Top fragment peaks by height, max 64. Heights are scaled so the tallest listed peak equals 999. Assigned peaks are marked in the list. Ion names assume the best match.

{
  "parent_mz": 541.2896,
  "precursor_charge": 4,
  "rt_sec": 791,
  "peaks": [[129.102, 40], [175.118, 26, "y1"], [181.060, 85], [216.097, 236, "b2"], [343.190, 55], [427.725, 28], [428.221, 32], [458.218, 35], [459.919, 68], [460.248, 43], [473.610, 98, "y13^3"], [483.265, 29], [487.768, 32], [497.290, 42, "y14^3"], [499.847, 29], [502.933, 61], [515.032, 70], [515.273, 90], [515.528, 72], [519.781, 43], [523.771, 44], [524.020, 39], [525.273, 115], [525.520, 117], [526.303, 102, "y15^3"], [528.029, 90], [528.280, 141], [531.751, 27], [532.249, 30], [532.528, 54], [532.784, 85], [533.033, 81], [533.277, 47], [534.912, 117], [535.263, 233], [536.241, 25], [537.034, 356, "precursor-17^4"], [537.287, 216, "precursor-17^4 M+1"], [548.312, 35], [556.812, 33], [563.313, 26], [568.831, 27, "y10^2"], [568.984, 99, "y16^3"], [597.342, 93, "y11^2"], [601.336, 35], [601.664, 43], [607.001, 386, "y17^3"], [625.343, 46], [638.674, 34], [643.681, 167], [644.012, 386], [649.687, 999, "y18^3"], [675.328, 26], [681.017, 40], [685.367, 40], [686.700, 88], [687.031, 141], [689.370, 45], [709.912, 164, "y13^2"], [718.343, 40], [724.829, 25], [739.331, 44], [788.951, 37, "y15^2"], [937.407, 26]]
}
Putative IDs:
* SQQNQSAPKGPTPSTRPKPR, probability 90%
Calculated monoisotopic mass: 2161.1352 Da | Precursor error: -2.7 ppm | Cleavages seen: 9 of 19 | Precursor neutral mass: 2161.129 Da | Residues whose order the peaks leave open: S1-Q2, P8-K9, P11-P19

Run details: Sample conditions: run type: standard. Peptide fragmentation: HCD. These are synthetic peptides, not a digest.